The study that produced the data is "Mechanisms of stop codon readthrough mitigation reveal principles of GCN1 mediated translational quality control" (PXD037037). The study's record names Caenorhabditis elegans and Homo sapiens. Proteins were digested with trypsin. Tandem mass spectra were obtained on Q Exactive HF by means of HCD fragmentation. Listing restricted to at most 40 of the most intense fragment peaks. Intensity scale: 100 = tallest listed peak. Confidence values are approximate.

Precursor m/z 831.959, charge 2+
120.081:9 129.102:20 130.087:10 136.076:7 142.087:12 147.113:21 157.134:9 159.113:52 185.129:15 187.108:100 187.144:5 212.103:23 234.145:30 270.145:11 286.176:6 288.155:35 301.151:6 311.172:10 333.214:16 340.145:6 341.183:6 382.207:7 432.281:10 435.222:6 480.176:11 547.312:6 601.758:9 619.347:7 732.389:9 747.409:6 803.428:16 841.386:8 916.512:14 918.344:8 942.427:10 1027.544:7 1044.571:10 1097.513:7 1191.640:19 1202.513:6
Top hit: LATK(cm)FQLANADVVSK (0.75)
Observed mass: 1661.903 Da
Assignments: y_2+ = 234.15, y_1+ = 147.11, y_1-H2O+ = 129.10, y_11+ = 1191.64, y_8+ = 803.43, y_3+ = 333.21, b_2+ = 185.13, y_9+ = 916.51, y_4+ = 432.28, y_10+ = 1044.57, y_1-NH3+ = 130.09, F immonium = 120.08, y_7+ = 732.39, a_2+ = 157.13, b_5+ = 619.35, b_3+ = 286.18, b_6+ = 747.41, internal TK(cm)F = 435.22, y_5+ = 547.31